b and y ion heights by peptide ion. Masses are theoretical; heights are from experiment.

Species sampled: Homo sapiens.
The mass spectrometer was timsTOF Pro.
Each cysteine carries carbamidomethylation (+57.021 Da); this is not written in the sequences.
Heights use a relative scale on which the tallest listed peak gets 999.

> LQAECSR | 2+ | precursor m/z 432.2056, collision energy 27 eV
313.187 : 184 <b3>
422.182 : 202 <y3>
551.224 : 223 <y4>
622.261 : 999 <y5>
750.320 : 261 <y6>

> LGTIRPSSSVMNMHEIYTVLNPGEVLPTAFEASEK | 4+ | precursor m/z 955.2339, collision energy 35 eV
490.240 : 721 <y9++>
596.316 : 548 <y11++>
622.327 : 742 <b12++>
710.336 : 999 <y6>
737.875 : 777 <y14++>
756.377 : 513 <b14++>
794.896 : 500 <y15++>
877.440 : 153 <b16++>
958.971 : 603 <b17++>
979.473 : 708 <y9>
1059.030 : 548 <b19++>
1092.557 : 76 <y10>
1115.572 : 597 <b20++>
1172.593 : 513 <b21++>
1191.626 : 375 <y11>
1377.690 : 90 <y13>
1420.228 : 562 <b26++>

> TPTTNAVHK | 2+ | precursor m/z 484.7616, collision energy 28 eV
199.108 : 999 <b2>
383.240 : 81 <y3>
515.246 : 216 <b5>
568.320 : 657 <y5>
669.368 : 846 <y6>
770.416 : 648 <y7>

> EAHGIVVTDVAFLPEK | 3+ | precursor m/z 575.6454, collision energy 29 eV
276.155 : 390 <y2>
338.146 : 424 <b3>
373.208 : 370 <y3>
395.167 : 414 <b4>
402.237 : 619 <y7++>
461.735 : 809 <b9++>
486.292 : 302 <y4>
508.251 : 292 <b5>
607.320 : 921 <b6>
633.361 : 999 <y5>
704.398 : 779 <y6>
706.388 : 502 <b7>
803.466 : 434 <y7>
807.436 : 351 <b8>
918.493 : 565 <y8>
922.463 : 531 <b9>
1019.541 : 375 <y9>
1021.531 : 273 <b10>
1092.568 : 463 <b11>
1239.637 : 429 <b12>

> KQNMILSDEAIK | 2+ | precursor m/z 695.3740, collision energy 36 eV
371.204 : 831 <b3>
460.277 : 72 <y4>
502.244 : 488 <b4>
575.304 : 536 <y5>
615.328 : 927 <b5>
662.336 : 80 <y6>
728.412 : 687 <b6>
775.420 : 671 <y7>
815.444 : 408 <b7>
888.504 : 623 <y8>
930.471 : 72 <b8>
1019.544 : 527 <y9>
1059.514 : 408 <b9>
1130.551 : 488 <b10>
1133.587 : 999 <y10>
1243.635 : 583 <b11>

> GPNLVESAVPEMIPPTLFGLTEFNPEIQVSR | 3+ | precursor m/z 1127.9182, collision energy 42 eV
489.278 : 757 <y4>
768.389 : 999 <b8>
867.457 : 841 <b9>
942.500 : 810 <y8>
1218.611 : 463 <y10>
1258.149 : 557 <y22++>
1319.659 : 379 <y11>
1337.677 : 368 <b13>

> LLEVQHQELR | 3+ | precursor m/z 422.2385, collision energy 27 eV
288.203 : 540 <y2>
417.246 : 431 <y3>
545.304 : 382 <y4>
576.312 : 562 <y9++>
682.363 : 999 <y5>
810.422 : 868 <y6>
909.490 : 846 <y7>
1038.533 : 49 <y8>

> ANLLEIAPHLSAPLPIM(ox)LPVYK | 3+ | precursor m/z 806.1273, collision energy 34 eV
310.176 : 404 <y2>
488.780 : 701 <y8++>
506.297 : 440 <y4>
541.298 : 476 <b5>
593.849 : 458 <y10++>
615.846 : 731 <b12++>
664.372 : 714 <b13++>
766.417 : 422 <y6>
797.955 : 565 <y14++>
846.481 : 434 <y15++>
879.501 : 399 <y7>
938.542 : 660 <y17++>
976.554 : 399 <y8>
1003.063 : 999 <y18++>
1004.569 : 422 <b19++>
1059.605 : 541 <y19++>
1089.638 : 369 <y9>
1116.147 : 357 <y20++>
1159.647 : 488 <b11>
1186.690 : 315 <y10>
1327.737 : 363 <b13>